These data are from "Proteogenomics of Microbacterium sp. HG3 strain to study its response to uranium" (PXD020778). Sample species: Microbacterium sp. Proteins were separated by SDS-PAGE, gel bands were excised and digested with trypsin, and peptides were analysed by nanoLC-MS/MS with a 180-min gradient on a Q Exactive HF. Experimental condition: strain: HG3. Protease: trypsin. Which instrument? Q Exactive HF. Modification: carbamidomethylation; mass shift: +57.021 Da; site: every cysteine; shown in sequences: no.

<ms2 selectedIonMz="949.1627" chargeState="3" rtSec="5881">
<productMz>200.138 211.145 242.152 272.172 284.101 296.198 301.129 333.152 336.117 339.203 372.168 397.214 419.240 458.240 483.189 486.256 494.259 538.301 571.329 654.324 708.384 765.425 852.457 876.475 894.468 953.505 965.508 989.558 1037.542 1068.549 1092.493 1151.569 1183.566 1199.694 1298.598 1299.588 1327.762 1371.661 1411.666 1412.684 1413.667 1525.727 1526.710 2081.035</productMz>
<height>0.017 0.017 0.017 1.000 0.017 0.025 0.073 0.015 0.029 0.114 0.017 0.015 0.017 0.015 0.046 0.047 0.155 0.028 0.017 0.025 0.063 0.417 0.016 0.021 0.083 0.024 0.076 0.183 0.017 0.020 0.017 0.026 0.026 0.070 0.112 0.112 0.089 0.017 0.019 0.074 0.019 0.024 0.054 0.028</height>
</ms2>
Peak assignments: 272.172: y2, 765.425: y7, 894.468: y8, 965.508: y9, 1151.569: y11, 1371.661: y13, 458.240: b4, 571.329: b5, 708.384: b6, 876.475: b8, 989.558: b9, 1199.694: b11, 1327.762: b12, 2081.035: b19, 211.145: int(IP), 242.152: int(LQ), 336.117: int(GYD), 339.203: int(PLQ), 419.240: int(IHPA), 483.189: int(FGYD), 494.259: int(PPAID)
Interpretation: ATVWIHPAIPLQFGYDAAEPPAIDPR - 99%
PTMs: none | Elemental formula: C134H197N33O36 | Matched intensity: 75% | Bonds covered: 13 of 25 | Order not shown by the fragments: A1-W4, P7-A8, P10-L11, G14-Y15, D16-A17, P20-D24, P25-R26